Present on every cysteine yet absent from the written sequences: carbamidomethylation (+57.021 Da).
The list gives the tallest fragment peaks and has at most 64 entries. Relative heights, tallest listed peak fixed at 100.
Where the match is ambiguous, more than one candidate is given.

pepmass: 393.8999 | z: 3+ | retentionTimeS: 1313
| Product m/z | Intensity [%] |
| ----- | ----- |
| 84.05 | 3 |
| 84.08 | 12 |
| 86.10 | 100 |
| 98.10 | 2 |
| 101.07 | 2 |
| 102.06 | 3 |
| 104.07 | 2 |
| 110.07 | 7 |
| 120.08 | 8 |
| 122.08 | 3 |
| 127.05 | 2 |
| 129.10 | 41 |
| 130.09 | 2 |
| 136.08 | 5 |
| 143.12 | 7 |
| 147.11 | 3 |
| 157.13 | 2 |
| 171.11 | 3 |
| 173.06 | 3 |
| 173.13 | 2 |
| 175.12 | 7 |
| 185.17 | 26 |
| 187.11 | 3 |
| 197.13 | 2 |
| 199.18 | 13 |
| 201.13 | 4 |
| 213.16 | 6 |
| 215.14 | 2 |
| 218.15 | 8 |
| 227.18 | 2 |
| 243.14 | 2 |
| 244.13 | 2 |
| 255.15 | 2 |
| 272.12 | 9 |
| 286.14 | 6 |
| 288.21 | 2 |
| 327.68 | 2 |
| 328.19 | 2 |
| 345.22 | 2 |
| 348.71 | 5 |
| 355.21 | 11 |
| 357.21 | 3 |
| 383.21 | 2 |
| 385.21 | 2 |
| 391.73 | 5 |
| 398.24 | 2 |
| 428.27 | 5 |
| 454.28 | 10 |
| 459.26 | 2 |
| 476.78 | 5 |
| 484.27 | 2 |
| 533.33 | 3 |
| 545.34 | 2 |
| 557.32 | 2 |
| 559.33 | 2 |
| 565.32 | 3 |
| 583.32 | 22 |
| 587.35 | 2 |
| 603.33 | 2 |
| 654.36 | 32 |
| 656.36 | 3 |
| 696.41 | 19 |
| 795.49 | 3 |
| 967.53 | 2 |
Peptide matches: none found
Measured neutral mass: 1178.678 Da

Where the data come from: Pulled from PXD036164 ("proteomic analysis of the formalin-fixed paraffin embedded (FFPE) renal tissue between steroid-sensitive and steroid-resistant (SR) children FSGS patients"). Material from Homo sapiens was analysed. Digestion protease: trypsin. The fragmentation method was HCD, and the measurements were made on Q Exactive HF.